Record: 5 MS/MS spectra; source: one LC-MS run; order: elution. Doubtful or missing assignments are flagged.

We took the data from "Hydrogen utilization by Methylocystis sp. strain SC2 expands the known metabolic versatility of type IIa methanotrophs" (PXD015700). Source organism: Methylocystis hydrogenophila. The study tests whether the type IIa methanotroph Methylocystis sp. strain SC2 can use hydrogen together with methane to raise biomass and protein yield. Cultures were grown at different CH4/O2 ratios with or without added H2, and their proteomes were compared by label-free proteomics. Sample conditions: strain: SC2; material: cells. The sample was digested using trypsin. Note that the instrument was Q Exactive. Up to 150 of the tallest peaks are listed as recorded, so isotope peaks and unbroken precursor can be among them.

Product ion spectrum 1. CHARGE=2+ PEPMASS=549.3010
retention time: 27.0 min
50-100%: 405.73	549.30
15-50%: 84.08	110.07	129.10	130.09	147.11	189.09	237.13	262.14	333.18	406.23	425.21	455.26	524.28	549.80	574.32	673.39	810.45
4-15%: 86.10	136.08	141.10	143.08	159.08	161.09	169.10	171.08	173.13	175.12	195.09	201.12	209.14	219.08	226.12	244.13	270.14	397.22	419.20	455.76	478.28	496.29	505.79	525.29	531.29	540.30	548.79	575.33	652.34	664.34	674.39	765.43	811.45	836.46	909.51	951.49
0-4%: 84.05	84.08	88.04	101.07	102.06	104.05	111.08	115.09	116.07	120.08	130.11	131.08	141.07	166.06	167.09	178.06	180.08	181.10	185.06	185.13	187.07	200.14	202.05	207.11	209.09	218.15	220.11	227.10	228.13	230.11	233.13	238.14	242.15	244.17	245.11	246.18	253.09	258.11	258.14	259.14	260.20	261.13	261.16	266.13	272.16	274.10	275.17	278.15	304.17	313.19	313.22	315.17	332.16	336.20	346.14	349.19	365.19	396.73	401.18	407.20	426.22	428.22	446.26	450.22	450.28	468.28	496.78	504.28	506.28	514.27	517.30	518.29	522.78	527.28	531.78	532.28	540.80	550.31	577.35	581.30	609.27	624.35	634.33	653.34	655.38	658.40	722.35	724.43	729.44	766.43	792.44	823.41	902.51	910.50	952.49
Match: unidentified

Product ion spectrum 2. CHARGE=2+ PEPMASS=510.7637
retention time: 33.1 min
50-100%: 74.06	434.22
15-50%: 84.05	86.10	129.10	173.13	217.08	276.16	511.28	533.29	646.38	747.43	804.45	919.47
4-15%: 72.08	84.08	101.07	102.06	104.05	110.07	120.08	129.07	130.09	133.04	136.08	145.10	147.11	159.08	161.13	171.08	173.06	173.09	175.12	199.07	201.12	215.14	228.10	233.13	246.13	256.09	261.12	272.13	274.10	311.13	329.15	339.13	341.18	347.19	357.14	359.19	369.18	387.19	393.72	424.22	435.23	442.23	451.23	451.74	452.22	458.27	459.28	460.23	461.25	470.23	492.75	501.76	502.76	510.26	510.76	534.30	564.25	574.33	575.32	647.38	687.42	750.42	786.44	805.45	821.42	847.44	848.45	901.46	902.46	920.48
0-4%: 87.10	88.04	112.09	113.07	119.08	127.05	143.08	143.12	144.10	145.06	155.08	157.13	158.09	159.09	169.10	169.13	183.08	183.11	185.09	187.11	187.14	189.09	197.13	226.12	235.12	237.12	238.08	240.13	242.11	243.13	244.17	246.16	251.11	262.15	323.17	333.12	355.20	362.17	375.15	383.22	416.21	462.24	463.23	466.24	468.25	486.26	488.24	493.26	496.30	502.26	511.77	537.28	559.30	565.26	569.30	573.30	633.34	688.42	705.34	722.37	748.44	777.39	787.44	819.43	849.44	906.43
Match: no confident match

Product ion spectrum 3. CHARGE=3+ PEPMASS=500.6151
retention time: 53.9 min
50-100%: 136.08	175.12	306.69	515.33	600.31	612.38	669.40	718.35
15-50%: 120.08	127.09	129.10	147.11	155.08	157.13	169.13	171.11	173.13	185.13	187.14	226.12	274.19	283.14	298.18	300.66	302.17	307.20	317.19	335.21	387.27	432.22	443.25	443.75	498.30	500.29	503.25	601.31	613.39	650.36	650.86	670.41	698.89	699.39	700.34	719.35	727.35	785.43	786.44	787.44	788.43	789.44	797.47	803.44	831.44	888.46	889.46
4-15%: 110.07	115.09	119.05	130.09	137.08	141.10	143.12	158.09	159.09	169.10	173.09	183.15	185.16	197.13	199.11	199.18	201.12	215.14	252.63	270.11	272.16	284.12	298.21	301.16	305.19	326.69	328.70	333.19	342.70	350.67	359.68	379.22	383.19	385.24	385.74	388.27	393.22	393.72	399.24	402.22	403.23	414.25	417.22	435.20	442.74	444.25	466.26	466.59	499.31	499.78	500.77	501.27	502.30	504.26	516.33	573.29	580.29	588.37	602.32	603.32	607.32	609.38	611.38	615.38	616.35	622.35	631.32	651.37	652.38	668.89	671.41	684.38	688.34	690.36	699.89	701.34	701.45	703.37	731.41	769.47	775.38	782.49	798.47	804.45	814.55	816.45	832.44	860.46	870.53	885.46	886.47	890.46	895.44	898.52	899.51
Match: YDRP[+15.9949]VALGPQIVR
Estimated confidence: tentative
Competing matches: none close
Annotation:
175.12	y_1
274.19	y_2
387.27	y_3
515.33	y_4
612.38	y_5
306.69	y_5++
669.40	y_6
335.21	y_6++
782.49	y_7
611.38	y_11++
668.89	y_12++
435.20	b_3
718.35	b_6
359.68	b_6++
831.44	b_7
888.46	b_8
158.09	y_1-NH3
498.30	y_4-NH3
298.18	y_5-NH3++
652.38	y_6-NH3
326.69	y_6-NH3++
700.34	b_6-H2O
350.67	b_6-H2O++
690.36	a_6
803.44	a_7
860.46	a_8
283.14	internal GPQ
136.08	imm. Y
137.08	imm. Y isotope
307.20	y_5++ isotope
388.27	y_3 isotope
499.31	y_4-NH3 isotope
516.33	y_4 isotope
613.39	y_5 isotope
670.41	y_6 isotope
671.41	y_6 2nd isotope
701.34	b_6-H2O isotope
719.35	b_6 isotope
804.45	a_7 isotope
832.44	b_7 isotope
889.46	b_8 isotope
890.46	b_8 2nd isotope

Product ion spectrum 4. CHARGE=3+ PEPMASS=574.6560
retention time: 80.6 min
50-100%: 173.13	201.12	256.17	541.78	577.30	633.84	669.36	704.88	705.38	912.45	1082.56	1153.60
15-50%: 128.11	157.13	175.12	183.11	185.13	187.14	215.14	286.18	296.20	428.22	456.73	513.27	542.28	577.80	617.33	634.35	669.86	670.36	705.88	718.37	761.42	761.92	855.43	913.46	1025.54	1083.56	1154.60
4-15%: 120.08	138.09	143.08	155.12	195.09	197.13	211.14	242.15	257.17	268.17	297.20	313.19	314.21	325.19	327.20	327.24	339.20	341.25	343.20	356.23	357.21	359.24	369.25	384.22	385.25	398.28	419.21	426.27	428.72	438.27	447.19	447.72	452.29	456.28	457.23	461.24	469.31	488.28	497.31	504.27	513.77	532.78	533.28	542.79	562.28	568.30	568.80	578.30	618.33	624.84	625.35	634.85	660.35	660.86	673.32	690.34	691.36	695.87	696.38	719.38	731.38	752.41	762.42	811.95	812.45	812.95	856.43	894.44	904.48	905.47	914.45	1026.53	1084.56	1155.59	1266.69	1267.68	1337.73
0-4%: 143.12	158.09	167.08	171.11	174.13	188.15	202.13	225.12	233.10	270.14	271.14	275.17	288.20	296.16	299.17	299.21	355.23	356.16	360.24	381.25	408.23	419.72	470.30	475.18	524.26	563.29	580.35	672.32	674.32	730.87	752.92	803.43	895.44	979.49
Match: unknown

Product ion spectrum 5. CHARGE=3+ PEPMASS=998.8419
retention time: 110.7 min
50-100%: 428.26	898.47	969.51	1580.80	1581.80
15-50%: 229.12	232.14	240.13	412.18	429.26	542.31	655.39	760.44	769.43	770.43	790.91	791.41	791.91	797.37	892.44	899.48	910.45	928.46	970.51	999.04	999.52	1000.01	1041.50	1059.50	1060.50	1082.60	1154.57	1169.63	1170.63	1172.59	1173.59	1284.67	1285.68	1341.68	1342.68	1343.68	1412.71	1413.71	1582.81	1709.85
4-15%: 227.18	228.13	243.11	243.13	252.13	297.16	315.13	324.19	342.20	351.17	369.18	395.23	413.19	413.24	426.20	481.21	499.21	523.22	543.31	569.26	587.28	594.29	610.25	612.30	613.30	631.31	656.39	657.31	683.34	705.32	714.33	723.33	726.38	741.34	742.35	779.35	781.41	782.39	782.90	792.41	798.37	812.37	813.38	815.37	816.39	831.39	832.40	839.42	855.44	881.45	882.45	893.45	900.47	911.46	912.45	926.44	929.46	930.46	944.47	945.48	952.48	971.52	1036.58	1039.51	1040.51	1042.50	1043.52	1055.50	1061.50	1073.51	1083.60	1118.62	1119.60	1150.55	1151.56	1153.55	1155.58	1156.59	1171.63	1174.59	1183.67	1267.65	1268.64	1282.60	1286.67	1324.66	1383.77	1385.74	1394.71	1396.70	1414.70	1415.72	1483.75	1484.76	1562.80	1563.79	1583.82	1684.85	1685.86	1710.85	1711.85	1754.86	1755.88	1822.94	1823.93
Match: unknown